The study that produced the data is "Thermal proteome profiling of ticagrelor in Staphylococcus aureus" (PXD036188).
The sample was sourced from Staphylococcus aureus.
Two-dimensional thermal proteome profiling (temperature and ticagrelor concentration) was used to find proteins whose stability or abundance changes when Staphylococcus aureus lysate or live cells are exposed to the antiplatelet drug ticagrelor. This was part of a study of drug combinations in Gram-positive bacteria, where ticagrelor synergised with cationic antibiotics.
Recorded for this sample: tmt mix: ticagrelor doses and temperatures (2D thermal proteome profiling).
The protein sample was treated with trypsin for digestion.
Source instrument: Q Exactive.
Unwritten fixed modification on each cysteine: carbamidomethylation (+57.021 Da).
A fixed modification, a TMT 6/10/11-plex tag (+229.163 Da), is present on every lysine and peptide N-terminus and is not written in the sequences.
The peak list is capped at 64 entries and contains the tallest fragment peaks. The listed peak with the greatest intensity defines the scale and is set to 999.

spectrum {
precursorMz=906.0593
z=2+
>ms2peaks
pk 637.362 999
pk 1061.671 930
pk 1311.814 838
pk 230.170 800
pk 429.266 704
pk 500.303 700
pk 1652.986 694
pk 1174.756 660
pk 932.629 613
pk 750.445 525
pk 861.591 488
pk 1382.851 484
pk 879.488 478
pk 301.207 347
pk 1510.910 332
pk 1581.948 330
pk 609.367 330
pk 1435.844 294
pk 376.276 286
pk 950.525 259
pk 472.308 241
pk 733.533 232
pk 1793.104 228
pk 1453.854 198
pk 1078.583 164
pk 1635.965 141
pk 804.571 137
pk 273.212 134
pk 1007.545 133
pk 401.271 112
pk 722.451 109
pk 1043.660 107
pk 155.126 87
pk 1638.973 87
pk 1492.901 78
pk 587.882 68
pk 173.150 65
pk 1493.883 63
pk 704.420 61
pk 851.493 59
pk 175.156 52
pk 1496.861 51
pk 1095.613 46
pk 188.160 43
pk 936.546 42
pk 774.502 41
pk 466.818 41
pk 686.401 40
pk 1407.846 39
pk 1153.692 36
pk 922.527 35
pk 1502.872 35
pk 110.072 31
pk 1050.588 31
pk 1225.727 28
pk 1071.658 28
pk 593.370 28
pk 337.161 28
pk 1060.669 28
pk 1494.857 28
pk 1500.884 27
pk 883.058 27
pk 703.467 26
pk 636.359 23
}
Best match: AQAHIEAGAKK
Certainty: 99%
Formula: C72[13C]12H142N19[15N]3O21
Precursor mass error: +0.4 ppm
Share of listed intensity explained: 83%
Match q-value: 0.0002
Observed mass: 1810.104 Da
Stretches of unproven order: none
Identified fragments:
637.362,b4
1061.671,y6
1311.814,y8
230.170,tag ion
429.266,b2
500.303,b3
1174.756,y7
932.629,y5
750.445,b5
861.591,y4
1382.851,y9
879.488,b6
301.207,b1
1510.910,y10
609.367,a4
1435.844,b10
376.276,y1
950.525,b7
472.308,a3
733.533,y2
1078.583,b9
804.571,y3
273.212,a1
1007.545,b8
401.271,a2
722.451,a5
1043.660,y6-H2O
1492.901,y10-H2O
587.882,y7^2+
1493.883,y10-NH3
851.493,a6
466.818,y5^2+
1407.846,a10
922.527,a7
110.072,imm(H)
1050.588,a9
337.161,int. QAH